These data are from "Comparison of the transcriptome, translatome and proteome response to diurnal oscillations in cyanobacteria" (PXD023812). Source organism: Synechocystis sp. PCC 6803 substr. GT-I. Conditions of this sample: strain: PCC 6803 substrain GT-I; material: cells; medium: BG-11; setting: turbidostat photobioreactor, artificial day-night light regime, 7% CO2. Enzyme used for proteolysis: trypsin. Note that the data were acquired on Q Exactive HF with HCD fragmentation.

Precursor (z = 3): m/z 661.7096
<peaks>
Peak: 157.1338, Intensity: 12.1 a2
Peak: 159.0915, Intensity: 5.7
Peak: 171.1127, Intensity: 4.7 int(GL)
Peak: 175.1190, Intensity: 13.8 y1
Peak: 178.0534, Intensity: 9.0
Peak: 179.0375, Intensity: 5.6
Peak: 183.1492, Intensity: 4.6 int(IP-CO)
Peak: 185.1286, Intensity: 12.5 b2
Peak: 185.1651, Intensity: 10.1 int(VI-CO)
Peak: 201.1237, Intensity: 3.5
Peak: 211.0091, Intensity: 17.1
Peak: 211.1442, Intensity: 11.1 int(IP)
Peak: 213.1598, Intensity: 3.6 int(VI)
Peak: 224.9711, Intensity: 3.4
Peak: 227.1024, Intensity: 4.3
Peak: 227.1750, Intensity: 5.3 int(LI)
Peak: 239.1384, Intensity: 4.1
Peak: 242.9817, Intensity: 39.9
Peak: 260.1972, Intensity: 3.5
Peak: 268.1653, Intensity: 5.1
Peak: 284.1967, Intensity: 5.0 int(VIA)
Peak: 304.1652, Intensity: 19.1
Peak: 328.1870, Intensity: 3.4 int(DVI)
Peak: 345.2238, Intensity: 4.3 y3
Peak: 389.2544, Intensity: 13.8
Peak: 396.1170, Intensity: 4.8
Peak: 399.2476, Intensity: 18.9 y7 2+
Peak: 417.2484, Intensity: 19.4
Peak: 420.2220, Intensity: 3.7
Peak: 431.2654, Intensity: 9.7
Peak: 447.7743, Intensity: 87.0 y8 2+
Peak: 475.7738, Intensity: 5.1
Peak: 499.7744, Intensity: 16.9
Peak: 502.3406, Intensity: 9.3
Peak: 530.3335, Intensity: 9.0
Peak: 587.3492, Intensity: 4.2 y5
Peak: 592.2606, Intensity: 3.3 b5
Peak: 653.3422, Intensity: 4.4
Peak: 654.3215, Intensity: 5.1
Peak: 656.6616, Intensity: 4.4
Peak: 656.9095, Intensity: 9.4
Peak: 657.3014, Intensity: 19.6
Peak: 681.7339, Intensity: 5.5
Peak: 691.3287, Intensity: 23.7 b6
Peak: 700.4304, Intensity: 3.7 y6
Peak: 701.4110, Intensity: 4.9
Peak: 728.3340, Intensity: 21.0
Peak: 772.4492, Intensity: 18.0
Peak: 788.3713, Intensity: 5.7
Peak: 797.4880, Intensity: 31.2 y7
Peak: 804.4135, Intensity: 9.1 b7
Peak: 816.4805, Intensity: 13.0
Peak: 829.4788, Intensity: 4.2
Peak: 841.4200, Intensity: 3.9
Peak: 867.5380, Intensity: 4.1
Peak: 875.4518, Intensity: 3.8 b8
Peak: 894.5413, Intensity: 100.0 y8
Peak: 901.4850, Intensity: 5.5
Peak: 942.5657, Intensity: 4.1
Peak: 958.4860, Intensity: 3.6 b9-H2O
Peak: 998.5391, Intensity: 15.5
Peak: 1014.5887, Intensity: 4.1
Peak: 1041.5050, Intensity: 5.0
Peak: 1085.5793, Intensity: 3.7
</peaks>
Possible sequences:
* LAYEDVIATIPPLIEGLR, probability 99%
Modifications: none
Molecular formula: C92H151N21O27
Theoretical neutral mass: 1982.1088 Da
Precursor mass error: -0.9 ppm
Intensity explained: 50%
Source protein: Slr1098 protein (slr1098, P72742)
Position in protein: 159-176
Organism: Synechocystis sp.
Order not shown by the fragments: L1-A2, Y3-D5, T9-I10, I14-E15, G16-L17